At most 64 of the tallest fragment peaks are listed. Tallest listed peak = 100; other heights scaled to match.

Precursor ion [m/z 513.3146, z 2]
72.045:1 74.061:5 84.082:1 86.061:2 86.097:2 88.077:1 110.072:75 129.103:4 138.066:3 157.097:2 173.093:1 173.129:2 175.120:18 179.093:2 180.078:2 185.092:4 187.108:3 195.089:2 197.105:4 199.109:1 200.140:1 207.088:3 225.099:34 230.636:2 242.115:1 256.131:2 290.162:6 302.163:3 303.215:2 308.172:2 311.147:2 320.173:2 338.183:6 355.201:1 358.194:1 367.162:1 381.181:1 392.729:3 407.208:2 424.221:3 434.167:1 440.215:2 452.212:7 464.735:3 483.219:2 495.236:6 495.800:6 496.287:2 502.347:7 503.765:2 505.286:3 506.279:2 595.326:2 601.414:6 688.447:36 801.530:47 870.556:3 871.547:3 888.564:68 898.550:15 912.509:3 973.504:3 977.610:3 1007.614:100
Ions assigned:
m/z 175.120: y1 +R
m/z 303.215: y2 +K
m/z 502.347: y4 +AK
m/z 601.414: y5 +V
m/z 688.447: y6 +S
m/z 801.530: y7 +I
m/z 888.564: y8 +S
m/z 225.099: b2 +HS
m/z 338.183: b3 +I
m/z 595.326: b6 +SVA
m/z 870.556: y8-H2O
m/z 207.088: b2-H2O
m/z 320.173: b3-H2O
m/z 407.208: b4-H2O
m/z 506.279: b5-H2O
m/z 197.105: a2
m/z 187.108: int(SV)
m/z 200.140: int(AK)
m/z 84.082: imm. K-NH3
m/z 86.097: imm. L/I
m/z 110.072: imm. H
Candidates, best first:
1) HSISVAKKR	near certain
PTMs: none
Mass error: +0.5 ppm
Matched intensity: 59%
Cleavages seen: 8 of 8
Protein match: WASH complex subunit 4 (WASHC4, Q2M389)
Species: Homo sapiens
Precursor neutral mass: 1024.615 Da

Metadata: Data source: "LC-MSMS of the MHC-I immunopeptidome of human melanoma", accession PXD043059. In terms of species, the sample is from Homo sapiens. Sample details: extract: MHC class I immunoprecipitated peptides. Digestion protocol: none (no protease). Instrument of acquisition: orbitrap.